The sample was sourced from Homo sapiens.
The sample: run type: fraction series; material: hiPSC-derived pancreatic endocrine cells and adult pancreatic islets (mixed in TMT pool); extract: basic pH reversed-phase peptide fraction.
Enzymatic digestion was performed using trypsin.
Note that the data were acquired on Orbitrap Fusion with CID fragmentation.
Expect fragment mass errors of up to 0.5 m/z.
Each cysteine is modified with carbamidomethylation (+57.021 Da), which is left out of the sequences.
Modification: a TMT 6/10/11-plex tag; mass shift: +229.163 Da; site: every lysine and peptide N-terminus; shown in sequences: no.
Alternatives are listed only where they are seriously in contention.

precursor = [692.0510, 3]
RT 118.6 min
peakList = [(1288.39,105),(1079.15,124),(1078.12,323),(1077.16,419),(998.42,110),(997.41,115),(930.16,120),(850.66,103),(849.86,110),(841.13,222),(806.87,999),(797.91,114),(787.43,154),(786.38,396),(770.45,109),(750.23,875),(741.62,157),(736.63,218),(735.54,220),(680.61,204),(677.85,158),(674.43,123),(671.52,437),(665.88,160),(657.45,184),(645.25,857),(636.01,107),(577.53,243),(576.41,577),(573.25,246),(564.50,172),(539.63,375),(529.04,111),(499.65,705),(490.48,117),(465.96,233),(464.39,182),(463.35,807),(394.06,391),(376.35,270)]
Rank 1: HFEGTEFPNPLISK [90%]
Molecular formula: C91[13C]8H150N20[15N]2O26
Calculated mass: 2073.1301 Da
Mass error: +0.5 ppm
Intensity explained: 69%
Protein match: GON-4-like protein (GON4L, Q3T8J9)
Location: 840-853
Assigned peaks: y1 = 376.35; y2 = 463.35; y3 = 576.41; y5 = 786.38; y5^2 = 394.06; y7 = 997.41; y7^2 = 499.65; y8^2 = 573.25; b6^2 = 465.96; b7^2 = 539.63; b9^2 = 645.25; b11^2 = 750.23; b12^2 = 806.87; b13^2 = 849.86; y7-H2O^2 = 490.48; b9-H2O^2 = 636.01; b13-H2O^2 = 841.13; b12-NH3^2 or b12-H2O^2 = 797.91; y2 isotope = 464.39; y3 isotope = 577.53; y5 isotope = 787.43